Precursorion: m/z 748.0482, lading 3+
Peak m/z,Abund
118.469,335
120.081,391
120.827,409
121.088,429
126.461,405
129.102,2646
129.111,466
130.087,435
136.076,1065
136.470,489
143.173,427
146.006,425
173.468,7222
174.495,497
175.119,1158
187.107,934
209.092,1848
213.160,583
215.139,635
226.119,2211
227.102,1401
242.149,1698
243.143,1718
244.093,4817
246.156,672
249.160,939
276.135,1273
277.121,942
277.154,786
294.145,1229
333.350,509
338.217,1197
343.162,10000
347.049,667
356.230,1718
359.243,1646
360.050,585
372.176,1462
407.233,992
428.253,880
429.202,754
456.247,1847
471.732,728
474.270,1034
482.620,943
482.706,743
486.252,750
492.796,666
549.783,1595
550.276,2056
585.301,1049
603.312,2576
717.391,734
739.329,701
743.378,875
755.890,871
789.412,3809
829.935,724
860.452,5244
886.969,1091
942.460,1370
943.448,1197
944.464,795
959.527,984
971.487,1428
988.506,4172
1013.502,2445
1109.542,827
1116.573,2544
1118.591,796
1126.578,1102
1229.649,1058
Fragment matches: {"175.119": "y1 +R", "246.156": "y2 +A", "359.243": "y3 +L", "474.270": "y4 +D", "603.312": "y5 +E", "789.412": "y6 +K[+58.0055]", "860.452": "y7 +A", "988.506": "y8 +Q", "1116.573": "y9 +Q", "1229.649": "y10 +L", "243.143": "b2 +NK", "356.230": "b3 +L", "585.301": "b5 +ND", "942.460": "b8 +LED", "471.732": "b8^2", "1013.502": "b9 +A", "1126.578": "b10 +L", "971.487": "y8-NH3", "486.252": "y8-NH3^2", "549.783": "y9-H2O^2", "550.276": "y9-NH3^2", "226.119": "b2-NH3", "338.217": "b3-H2O", "1109.542": "b10-NH3", "242.149": "internal-LQ", "343.162": "internal-LND", "429.202": "internal-LEDA", "456.247": "internal-LNDL"}
Best candidate: NKLNDLEDALQQAK[+58.0055]EDLAR
Confidence in the match: 0.75

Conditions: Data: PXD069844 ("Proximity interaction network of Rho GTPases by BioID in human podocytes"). Taxon: Homo sapiens. Protein digestion was performed with trypsin. MS used: Orbitrap Fusion.